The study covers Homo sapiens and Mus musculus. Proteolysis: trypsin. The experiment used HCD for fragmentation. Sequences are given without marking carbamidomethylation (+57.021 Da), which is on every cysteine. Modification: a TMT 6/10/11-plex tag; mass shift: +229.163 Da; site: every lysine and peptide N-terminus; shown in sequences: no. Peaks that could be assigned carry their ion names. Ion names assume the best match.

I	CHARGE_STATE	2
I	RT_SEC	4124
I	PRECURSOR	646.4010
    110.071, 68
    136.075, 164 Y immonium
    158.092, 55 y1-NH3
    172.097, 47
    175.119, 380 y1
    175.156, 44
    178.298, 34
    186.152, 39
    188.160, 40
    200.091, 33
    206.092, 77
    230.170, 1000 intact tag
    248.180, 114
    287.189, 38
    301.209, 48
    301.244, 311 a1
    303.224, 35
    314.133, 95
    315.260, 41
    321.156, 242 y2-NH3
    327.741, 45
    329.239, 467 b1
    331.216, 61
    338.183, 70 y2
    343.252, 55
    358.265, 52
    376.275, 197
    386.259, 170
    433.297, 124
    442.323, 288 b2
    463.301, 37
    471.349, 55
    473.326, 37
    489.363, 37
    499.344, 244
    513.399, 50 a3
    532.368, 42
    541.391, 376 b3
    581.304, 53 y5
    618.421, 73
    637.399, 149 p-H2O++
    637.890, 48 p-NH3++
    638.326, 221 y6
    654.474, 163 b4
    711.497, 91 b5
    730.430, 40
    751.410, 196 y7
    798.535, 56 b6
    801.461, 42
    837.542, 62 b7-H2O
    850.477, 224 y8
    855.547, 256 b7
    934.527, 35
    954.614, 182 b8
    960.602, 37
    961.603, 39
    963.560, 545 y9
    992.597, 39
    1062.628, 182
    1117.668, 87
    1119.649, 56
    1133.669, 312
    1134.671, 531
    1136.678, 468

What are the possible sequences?
VLVLGSGVYR
Estimated probability: 99%